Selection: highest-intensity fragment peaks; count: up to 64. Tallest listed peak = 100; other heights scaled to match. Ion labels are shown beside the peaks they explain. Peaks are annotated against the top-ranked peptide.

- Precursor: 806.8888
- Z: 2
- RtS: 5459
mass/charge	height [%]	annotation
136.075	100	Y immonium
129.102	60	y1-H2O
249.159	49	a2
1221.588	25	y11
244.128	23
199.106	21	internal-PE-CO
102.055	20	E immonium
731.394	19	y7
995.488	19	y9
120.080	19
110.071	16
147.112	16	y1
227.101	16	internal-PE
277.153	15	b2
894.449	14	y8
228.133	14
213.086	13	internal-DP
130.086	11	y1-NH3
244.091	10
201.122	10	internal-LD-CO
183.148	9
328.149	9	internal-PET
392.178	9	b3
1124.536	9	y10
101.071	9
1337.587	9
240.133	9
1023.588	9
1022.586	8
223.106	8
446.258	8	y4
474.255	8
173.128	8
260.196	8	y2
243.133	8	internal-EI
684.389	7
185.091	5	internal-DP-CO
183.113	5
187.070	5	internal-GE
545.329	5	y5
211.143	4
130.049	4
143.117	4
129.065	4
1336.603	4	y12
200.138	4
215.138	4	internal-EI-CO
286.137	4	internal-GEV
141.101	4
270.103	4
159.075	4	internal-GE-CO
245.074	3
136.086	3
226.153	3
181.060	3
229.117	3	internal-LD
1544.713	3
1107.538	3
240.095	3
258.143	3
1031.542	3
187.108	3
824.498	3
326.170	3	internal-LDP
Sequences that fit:
1. YLDPETYGEVGEIK [0.99]
Mods: none
Molecular formula: C73H109N15O26
Error: -2.3 ppm
Cleavages seen: 10 of 13
Source protein: Acetylglutamate kinase (argB, P68729)
Location: 111-124
Taxon: Bacillus subtilis
Neutral mass: 1611.763 Da
Stretches of unproven order: Y1-L2, G8-E9, G11-E12

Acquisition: Species of origin: Bacillus subtilis subsp. subtilis str. 168. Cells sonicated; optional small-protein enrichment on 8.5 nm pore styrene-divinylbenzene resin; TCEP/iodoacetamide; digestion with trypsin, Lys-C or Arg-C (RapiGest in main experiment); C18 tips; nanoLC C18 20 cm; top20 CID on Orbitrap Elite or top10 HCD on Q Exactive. Sample conditions: strain: 168 trp+; material: cells (intracellular proteins); extract: Lys-C digest; method: Q Exactive, HCD. For digestion, trypsin was used. Precursor fragmentation: HCD.